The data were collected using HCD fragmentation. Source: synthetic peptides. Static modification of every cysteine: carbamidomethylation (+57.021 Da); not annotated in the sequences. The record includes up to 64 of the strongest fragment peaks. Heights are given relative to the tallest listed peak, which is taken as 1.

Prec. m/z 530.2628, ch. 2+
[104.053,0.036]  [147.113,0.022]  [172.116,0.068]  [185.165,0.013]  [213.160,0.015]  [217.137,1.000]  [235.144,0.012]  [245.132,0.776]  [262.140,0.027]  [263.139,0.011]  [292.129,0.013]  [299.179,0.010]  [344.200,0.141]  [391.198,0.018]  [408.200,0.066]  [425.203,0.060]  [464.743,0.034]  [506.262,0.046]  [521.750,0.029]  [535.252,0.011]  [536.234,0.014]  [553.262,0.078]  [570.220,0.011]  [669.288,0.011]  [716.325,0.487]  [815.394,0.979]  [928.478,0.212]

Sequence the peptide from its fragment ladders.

With m/z 530.2628 and charge 2+, the precursor has a neutral mass of 1058.511 Da.

The y series goes from the C-terminus, and its starting value is water plus a proton (19.018):
y1 147.113: +128.095 = K
y2 262.140: +115.027 = D
y3 425.203: +163.063 = Y
y4 553.262: +128.059 = Q
y5 716.325: +163.063 = Y
y6 815.394: +99.069 = V
y7 928.478: +113.084 = L/I
Spacing between the final y ion and MH+: 131.04 = M

b series (read from the N-terminus; start 1.007, a proton):
b2 245.132: +244.125 = a mass that would fit F + P, or L/I + M
b3 344.200: +99.068 = V

The matched sequence, MLVYQYDK, has a theoretical mass of 1058.511 Da. Caveat: nothing in these steps tells L from I.

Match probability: 0.99
Peaks accounted for:
217.137 a2
815.394 y6
245.132 b2
716.325 y5
928.478 y7
344.200 b3
553.262 y4
408.200 y6++
425.203 y3
104.053 immonium M
464.743 y7++
521.750 precursor-NH3++
262.140 y2
147.113 y1
391.198 int(VYQ)
213.160 int(LV)
536.234 y4-NH3
185.165 int(LV-CO)
292.129 int(YQ)
235.144 int(VY-CO)
263.139 int(VY)
535.252 y4-H2O
570.220 int(YQYD)